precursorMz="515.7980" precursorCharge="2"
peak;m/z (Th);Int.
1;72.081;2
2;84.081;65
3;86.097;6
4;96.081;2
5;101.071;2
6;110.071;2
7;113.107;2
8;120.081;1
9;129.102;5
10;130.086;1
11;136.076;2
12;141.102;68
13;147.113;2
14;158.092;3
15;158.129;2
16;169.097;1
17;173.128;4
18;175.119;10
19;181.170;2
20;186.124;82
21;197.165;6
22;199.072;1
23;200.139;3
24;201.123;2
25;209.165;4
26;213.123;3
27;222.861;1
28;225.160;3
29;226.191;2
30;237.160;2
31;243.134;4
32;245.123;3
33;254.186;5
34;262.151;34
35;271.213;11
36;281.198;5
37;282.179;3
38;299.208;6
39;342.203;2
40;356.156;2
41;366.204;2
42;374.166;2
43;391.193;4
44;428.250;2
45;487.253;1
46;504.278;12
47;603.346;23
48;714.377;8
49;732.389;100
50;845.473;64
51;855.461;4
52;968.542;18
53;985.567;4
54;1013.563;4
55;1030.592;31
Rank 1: (+57.02)-KIEVLESR
Probability correct: 80%
Other candidates: K(+57.02)IEVLESR (10%)
Measured neutral mass: 1029.581 Da
Identified fragments (first sequence): y6+ (732.389), b1+ (186.124), immonium K-NH3 (84.081), y7+ (845.473), y2+ (262.151), precursor+ (1030.592), y5+ (603.346), y4+ (504.278), a2+ (271.213), y1+ (175.119), y6-H2O+ (714.377), b2+ (299.208), immonium L/I (86.097), b2-H2O+ (281.198), y3+ (391.193), internal-IE (243.134), y1-NH3+ (158.092), b2-NH3+ (282.179), y2-NH3+ (245.123), immonium V (72.081), internal-IEV (342.203), y3-NH3+ (374.166), b3+ (428.250), a1+ (158.129), y4-NH3+ (487.253)

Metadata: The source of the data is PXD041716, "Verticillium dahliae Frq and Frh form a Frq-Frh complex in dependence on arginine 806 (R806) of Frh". Sample: Verticillium dahliae JR2. Cleavage enzyme: trypsin. For these measurements the instrument was Q Exactive HF. Note that fragments of known charge are reported as if singly charged.